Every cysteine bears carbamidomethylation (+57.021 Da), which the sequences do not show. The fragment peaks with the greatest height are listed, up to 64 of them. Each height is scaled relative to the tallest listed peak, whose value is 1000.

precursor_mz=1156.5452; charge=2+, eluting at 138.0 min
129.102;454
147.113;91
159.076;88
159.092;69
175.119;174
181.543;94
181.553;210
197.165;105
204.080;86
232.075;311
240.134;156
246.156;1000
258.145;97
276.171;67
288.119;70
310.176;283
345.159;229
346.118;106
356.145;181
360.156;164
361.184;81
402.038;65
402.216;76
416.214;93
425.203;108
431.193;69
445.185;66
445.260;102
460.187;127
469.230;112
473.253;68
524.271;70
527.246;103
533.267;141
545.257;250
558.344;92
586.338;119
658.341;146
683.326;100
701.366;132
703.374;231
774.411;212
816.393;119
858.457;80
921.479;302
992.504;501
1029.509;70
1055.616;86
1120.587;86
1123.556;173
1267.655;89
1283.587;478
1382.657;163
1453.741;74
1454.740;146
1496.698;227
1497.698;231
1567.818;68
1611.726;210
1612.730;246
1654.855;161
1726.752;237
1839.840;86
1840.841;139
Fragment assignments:
m/z 175.12: y1
m/z 246.16: y2
m/z 361.18: y3
m/z 533.27: y5
m/z 703.37: y7
m/z 774.41: y8
m/z 921.48: y9
m/z 1123.56: y11
m/z 1283.59: y12
m/z 1382.66: y13
m/z 1496.70: y14
m/z 1611.73: y15
m/z 1726.75: y16
m/z 1839.84: y17
m/z 402.22: b3
m/z 473.25: b4
m/z 586.34: b5
m/z 701.37: b6
m/z 816.39: b7
m/z 1029.51: b9
m/z 445.26: a4
m/z 558.34: a5
m/z 204.08: int. CA-CO
m/z 232.08: int. CA
m/z 345.16: int. ICA
m/z 460.19: int. CALD
m/z 1497.70: y14 13C
m/z 1612.73: y15 13C
m/z 1840.84: y17 13C
Candidate: KICALDDNVCMAFAGLTADAR (0.99)
Mods: only the fixed ones | Calculated mass: 2311.0759 Da | Mass error: -0.0 ppm | Intensity explained: 55% | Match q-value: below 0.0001 | Species: Homo sapiens | Precursor neutral mass: 2311.076 Da | Order not shown by the fragments: K1-C3, M11-A12, G15-L16, T17-A18
Likely interfering peptide: SAEKEISLWFKPEELVDYK/2 at m/z 1156.10, with y1 147.11, b2 159.08, b3 288.12, y2 310.18, b4 416.21, y3 425.20, y4 524.27, b5 545.26, b6 658.34, b8 858.46, y9 1120.59, y10 1267.66, y11 1453.74

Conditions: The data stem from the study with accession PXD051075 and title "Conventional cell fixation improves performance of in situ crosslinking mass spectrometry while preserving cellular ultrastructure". The study's record names Escherichia coli and Homo sapiens. Recorded for this sample: strain: A549; material: cells; treatment: no fixation; dose: 1 mM labeling reagent; time: 30 min labeling; medium: Ham's F-12K with 10% FBS. Digestion protease: trypsin. The measurements used Orbitrap Eclipse as the mass spectrometer and HCD for fragmentation.